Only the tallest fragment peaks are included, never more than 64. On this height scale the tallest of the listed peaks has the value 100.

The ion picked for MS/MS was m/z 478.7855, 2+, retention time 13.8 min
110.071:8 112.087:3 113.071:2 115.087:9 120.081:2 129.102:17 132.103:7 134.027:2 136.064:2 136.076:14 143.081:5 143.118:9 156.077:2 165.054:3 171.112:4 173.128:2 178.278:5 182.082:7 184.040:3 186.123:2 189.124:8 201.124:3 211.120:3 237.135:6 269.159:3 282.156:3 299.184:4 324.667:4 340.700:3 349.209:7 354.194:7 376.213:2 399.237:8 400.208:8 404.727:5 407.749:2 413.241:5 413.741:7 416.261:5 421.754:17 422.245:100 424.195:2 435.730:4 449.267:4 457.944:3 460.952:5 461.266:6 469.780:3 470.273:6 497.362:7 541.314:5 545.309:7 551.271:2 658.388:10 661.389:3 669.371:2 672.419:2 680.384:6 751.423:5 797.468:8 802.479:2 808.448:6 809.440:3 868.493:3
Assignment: AARLERAGL (0.99)
Elemental formula: C40H73N15O12; Theoretical neutral mass: 955.5563 Da; Mass error: +0.1 ppm; Intensity explained: 33%; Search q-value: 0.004; From protein: Sperm acrosome-associated protein 5 (SPACA5, Q96QH8); Residues whose order the peaks leave open: none
Annotated peaks: 132.103 y1; 189.124 y2; 416.261 y4; 545.309 y5; 658.388 y6; 407.749 y7 2+; 143.081 b2; 299.184 b3; 541.314 b5; 349.209 b6 2+; 413.241 b8 2+; 171.112 y2-H2O; 399.237 y4-NH3; 797.468 y7-NH3; 868.493 y8-NH3; 282.156 b3-NH3; 680.384 b6-NH3; 340.700 b6-NH3 2+; 751.423 b7-NH3; 376.213 b7-NH3 2+; 808.448 b8-NH3; 404.727 b8-NH3 2+; 115.087 a2; 469.780 precursor-H2O 2+; 470.273 precursor-NH3 2+; 112.087 Imm-R-NH3

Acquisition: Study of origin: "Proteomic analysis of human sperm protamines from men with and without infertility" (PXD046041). Biological source: Homo sapiens. The sample: material: sperm; extract: acid-extracted protamines, gel bands of protamine 1 and 2. Proteins were subjected to digestion with chymotrypsin. The mass spectrometer was Orbitrap Fusion Lumos.